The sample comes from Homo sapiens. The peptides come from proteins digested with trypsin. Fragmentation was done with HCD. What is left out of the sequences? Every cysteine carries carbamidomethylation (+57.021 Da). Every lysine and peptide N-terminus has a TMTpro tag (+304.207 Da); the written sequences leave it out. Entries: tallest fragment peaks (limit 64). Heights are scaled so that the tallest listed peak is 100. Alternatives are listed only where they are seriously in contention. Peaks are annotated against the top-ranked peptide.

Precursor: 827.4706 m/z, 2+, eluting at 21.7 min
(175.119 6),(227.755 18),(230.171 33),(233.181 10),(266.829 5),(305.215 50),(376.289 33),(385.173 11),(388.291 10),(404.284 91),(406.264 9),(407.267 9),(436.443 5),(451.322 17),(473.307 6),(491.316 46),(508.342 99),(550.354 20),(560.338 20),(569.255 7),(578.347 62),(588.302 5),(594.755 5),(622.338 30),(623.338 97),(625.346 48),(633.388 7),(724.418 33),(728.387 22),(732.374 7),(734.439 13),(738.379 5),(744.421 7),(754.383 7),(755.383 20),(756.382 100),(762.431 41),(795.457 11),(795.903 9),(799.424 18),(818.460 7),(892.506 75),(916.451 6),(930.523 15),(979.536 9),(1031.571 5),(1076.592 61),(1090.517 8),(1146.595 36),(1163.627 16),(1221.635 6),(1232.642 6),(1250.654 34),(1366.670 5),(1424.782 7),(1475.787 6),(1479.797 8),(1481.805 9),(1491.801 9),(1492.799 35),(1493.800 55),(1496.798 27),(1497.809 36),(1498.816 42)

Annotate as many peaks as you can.
y1 (451.322), y2 (508.342), y4 (724.418), y5 (795.457), y6 (892.506), y7 (979.536), y8 (1076.592), y9 (1163.627), y10 (1250.654), b1 (404.284), b2 (491.316), b3 (578.347), b5 (762.431), b7 (930.523), b8 (1031.571), b9 (1146.595), y10-H2O (1232.642), b2-H2O (473.307), b3-H2O (560.338), b5-H2O (744.421), a1 (376.289), a3 (550.354), a5 (734.439), precursor-H2O^2 (818.460), int PATD (385.173), int PSPATD (569.255), intact tag (305.215)

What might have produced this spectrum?
VSSPSPATDGK - very strong, 99%